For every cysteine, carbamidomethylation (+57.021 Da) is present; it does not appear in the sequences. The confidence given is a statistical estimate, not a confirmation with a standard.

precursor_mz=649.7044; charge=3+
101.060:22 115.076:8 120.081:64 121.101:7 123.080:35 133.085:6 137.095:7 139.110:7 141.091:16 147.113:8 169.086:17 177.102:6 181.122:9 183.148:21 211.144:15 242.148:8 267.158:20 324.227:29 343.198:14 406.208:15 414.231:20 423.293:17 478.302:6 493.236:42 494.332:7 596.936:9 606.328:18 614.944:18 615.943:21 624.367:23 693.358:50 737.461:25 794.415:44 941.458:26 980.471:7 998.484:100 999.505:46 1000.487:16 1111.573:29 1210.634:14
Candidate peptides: {"AGITAPILVLGFTSLSCVK": "firm, 99%"}
PTMs: only the fixed ones | Formula: C89H151N21O25S | Monoisotopic mass: 1946.0911 Da | Precursor error: +0.2 ppm | Protein: Alanine racemase 2 (alr2, P94494) | Location: 76-94 | Organism: Bacillus subtilis | Precursor neutral mass: 1946.091 Da | Residues whose order the peaks leave open: A1-I3, P6-I7, C17-V18
Fragment annotation: imm F = 120.08 | y1 = 147.11 | int(PI-CO) = 183.15 | int(PI) = 211.14 | b3 = 242.15 | int(PIL) = 324.23 | b4 = 343.20 | y3 = 406.21 | b5 = 414.23 | int(PILV) = 423.29 | y4 = 493.24 | y5 = 606.33 | b7 = 624.37 | y6 = 693.36 | b8 = 737.46 | y7 = 794.42 | y8 = 941.46 | y9-H2O = 980.47 | y9 = 998.48 | y10 = 1111.57 | y11 = 1210.63

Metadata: Sample: Bacillus subtilis. Experimental condition: strain: NCIB3610. The digesting enzyme was trypsin. Source instrument: Q Exactive.